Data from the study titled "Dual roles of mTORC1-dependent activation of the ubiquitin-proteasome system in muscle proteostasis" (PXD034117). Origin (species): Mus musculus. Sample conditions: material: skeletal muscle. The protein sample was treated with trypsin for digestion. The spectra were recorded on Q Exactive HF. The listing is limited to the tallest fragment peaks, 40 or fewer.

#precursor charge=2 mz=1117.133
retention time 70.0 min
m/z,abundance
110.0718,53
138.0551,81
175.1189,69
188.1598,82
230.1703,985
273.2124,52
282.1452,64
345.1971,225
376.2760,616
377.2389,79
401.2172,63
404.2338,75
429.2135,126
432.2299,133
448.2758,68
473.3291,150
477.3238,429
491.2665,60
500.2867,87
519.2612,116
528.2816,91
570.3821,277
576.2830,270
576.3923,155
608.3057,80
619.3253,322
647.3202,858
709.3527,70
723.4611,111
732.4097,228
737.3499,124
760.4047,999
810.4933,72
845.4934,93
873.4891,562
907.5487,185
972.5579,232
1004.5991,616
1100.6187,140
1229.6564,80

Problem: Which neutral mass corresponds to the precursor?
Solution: Evaluating 2 × (m/z − 1.00728) gives 2232.251 Da.

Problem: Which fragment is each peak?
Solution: 230.17 intact tag, 282.15 internal PPS, 345.20 b1, 376.28 y1, 404.23 a2, 429.21 internal PPSF, 432.23 b2, 477.32 y2, 491.27 a3, 519.26 b3, 528.28 internal PPSFV, 576.28 b4, 576.39 y3, 619.33 a5, 647.32 b5, 723.46 y4, 732.41 a6, 760.40 b6, 810.49 y5, 845.49 a7, 873.49 b7, 907.55 y6, 972.56 b8, 1004.60 y7, 1100.62 b9, 1229.66 b10

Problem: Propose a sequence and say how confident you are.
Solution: (tmt)-DSSGALIVQEPPSFVTK(tmt)
Conf.: firm

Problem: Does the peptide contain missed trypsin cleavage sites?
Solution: The peptide contains none.

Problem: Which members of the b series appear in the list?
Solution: b1, b2, b3, b4, b5, b6, b7, b8, b9 and b10.

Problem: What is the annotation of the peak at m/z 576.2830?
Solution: The ion b4 gives the peak at m/z 576.2830; it corresponds to the first 4 residues (DSSG), charge 1+.

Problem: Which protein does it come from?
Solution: Titin (Ttn, A2ASS6), residues 5083 to 5099.